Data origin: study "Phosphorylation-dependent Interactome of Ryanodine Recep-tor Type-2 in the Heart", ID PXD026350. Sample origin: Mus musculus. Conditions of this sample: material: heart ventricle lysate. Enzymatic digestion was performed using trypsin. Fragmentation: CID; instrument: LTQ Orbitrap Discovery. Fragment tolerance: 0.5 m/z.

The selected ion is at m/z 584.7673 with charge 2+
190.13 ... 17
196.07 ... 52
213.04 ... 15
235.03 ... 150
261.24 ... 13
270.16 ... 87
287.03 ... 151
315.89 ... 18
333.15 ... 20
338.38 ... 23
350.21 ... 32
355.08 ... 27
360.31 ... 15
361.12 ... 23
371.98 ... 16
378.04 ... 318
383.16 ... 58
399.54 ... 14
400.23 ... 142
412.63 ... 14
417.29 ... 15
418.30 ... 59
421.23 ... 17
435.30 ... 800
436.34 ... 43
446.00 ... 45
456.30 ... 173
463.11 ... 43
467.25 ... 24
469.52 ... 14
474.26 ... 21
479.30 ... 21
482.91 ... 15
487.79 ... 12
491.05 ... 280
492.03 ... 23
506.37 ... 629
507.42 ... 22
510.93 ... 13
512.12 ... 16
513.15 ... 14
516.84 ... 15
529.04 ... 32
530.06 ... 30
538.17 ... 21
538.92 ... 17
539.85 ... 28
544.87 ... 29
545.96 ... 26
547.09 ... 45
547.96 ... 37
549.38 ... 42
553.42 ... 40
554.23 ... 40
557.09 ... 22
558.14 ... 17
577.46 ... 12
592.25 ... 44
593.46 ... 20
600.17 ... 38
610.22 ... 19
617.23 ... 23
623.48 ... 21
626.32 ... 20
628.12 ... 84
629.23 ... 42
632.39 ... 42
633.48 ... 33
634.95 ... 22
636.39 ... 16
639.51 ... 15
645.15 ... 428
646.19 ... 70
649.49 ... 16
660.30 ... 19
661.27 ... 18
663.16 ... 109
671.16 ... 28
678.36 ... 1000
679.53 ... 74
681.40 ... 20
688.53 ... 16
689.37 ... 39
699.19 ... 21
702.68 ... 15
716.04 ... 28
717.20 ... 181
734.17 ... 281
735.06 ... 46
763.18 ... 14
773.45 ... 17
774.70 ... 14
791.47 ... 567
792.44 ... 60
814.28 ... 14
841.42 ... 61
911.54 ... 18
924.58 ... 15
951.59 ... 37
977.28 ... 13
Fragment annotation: 678.36 (y6), 435.30 (y3), 506.37 (y4), 791.47 (y7), 645.15 (b5-H2O), 378.04 (b2), 734.17 (b6), 491.05 (b3), 663.16 (b5), 679.53 (y6 isotope), 646.19 (b5-H2O isotope), 792.44 (y7 isotope), 735.06 (b6 isotope), 592.25 (b4), 463.11 (a3), 436.34 (y3 isotope), 951.59 (y8), 350.21 (a2), 492.03 (b3 isotope), 507.42 (y4 isotope)
Peptide: [Carbamidomethyl]-C[Carbamidomethyl]C[Carbamidomethyl]ITAAPYR - 90%
PTMs: carbamidomethylation on the N-terminus, carbamidomethylation on C1 and carbamidomethylation on C2
Error: +3.0 ppm
Intensity explained: 64%
Bond coverage: 6 of 8